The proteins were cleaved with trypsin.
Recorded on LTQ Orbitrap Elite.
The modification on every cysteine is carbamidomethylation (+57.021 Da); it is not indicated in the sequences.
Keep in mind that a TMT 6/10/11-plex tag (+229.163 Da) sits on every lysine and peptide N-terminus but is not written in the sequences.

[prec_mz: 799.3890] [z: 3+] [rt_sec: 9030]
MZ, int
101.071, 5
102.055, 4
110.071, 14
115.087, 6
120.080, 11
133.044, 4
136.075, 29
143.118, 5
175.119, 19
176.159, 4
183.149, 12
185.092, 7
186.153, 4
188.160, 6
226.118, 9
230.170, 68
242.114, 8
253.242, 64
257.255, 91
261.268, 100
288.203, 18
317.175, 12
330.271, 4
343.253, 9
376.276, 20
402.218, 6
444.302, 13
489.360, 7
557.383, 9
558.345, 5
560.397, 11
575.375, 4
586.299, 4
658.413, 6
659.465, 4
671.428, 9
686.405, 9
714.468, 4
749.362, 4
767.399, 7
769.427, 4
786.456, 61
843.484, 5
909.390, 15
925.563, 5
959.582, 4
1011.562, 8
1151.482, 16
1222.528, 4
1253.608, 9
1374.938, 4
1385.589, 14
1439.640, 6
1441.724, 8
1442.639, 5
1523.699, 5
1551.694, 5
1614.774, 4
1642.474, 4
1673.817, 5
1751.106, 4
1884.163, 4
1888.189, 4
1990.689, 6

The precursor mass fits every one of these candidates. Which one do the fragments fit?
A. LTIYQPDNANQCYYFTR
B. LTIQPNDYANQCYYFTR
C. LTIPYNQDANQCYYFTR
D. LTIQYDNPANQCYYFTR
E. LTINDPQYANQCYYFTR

Option E. b and y ions matched to peaks: 9 for A, 11 for B, 9 for C, 9 for D and 13 for E.

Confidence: almost certain, 99%
Interpreted peaks:
| m/z | ion |
|---|---|
| 101.071 | immonium Q |
| 120.080 | immonium F |
| 133.044 | immonium C(cam) |
| 136.075 | immonium Y |
| 175.119 | y1 |
| 230.170 | cleaved tag |
| 343.253 | b1 |
| 444.302 | b2 |
| 557.383 | b3 |
| 586.299 | y4 |
| 671.428 | b4 |
| 749.362 | y5 |
| 769.427 | b5-NH3 |
| 786.456 | b5 |
| 909.390 | y6 |
| 1011.562 | b7 |
| 1151.482 | y8 |
| 1222.528 | y9 |
| 1385.589 | y10 |